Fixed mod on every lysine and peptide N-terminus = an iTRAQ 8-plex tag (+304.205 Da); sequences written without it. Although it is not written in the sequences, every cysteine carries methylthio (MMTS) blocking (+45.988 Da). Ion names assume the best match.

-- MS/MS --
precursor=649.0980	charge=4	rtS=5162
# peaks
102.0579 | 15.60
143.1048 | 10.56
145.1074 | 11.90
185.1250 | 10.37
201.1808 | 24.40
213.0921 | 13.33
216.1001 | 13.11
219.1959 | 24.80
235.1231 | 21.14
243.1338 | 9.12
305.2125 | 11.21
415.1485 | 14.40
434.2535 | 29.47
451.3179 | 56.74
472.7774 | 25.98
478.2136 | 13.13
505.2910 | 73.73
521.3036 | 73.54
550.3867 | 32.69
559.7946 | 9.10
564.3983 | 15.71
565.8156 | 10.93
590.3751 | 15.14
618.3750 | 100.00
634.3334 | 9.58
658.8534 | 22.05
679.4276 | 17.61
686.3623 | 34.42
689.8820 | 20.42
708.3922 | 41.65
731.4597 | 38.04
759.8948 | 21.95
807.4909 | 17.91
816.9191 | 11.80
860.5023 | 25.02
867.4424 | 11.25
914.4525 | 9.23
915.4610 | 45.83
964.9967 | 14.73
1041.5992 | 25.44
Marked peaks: 243.1338 (internal-LE), 305.2125 (tag ion), 434.2535 (b1), 451.3179 (y1), 472.7774 (y5^2+), 505.2910 (b2), 521.3036 (y6^2+), 564.3983 (y2), 590.3751 (a3), 618.3750 (b3), 634.3334 (y8-NH3^2+), 679.4276 (y3), 686.3623 (y9^2+), 731.4597 (b4), 759.8948 (y10^2+), 807.4909 (y4), 816.9191 (y11^2+), 860.5023 (b5), 867.4424 (y12^2+), 1041.5992 (y6)
Top candidate: EALLETNFSQDPHQDIK
Chance of being right: 50%
Alternatives: EALIETNFSQDPHQDIK (50%)
Observed mass: 2592.363 Da

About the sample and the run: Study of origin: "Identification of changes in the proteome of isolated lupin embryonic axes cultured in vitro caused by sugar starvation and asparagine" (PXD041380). The study covers Lupinus albus and Lupinus mutabilis. Protease used: trypsin. Analysis was carried out on Q Exactive.